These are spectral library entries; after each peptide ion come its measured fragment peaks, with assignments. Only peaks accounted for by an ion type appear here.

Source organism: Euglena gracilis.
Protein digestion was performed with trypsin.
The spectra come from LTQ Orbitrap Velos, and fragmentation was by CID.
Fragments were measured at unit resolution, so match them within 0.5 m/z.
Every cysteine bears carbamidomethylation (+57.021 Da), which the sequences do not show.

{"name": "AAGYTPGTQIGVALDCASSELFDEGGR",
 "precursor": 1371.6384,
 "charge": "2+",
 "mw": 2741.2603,
 "mz": [418.34,533.28,680.37,793.49,794.39,847.44,942.48,1009.58,1096.60,1097.62,1098.68,1099.80,1116.77,1131.33,1140.33,1190.78,1282.69,1283.59,1300.85,1310.72,1327.76,1328.66,1442.64,1443.74,1555.74,1556.73,1626.80,1627.82,1725.87,1782.90,1783.98,1896.03,1896.95,1932.11],
 "relInt": [32,37,55,102,28,26,42,113,128,50,115,32,76,103,1000,175,39,29,99,61,162,107,125,112,152,113,419,270,80,384,259,166,78,34],
 "ion": ["y4+","y5+","y6+","y7+","y7+ 13C","b9+","b10-H2O+","y9+","y10+","y10+ 13C","b12-H2O+","b12-H2O+ 13C","b12+","y22-H2O++","y22++","y23++","b14-H2O+","b14-H2O+ 13C","b14+ or y25++","y12-NH3+","y12+","y12+ 13C","y13+","y13+ 13C","y14+","y14+ 13C","y15+","y15+ 13C","y16+","y17+","y17+ 13C","y18+","y18+ 13C","b20-H2O+"]}
Reliability: secure, 99%

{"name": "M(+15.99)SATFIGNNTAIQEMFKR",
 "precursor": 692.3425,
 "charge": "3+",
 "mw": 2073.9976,
 "mz": [235.11,288.15,306.12,389.24,536.27,581.47,649.38,705.05,761.67,835.21,885.74,921.31,951.56,964.85,1022.61],
 "relInt": [51,24,32,30,40,27,82,457,521,669,1000,310,51,90,31],
 "ion": ["b2+","b3-H2O+","b3+","b4-H2O+","b5-H2O+","y4+","b6-H2O+","y12++","y13++","y14++","y15++","y16++","y7+","y17++","y8+"]}
Reliability: secure, 99%

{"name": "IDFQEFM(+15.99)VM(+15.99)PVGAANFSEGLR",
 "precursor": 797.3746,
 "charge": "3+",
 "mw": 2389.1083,
 "mz": [561.36,609.54,633.45,683.12,685.60,708.44,732.63,822.55,879.72,893.55,915.79,944.08,964.72,965.63,1021.60,1022.58,1108.72,1173.66,1174.69,1217.74,1218.72],
 "relInt": [191,757,90,291,277,96,113,312,406,181,160,99,118,85,910,314,1000,653,280,354,117],
 "ion": ["y5+","y12++","b5+","y13++","b11++","y6+","y14++","y7+","y16++","y8+","b16++","y17++","y9+","y9+ 13C","y10+","y10+ 13C","b20++","b9+","b9+ 13C","y12+","y12+ 13C"]}
Reliability: secure, 99%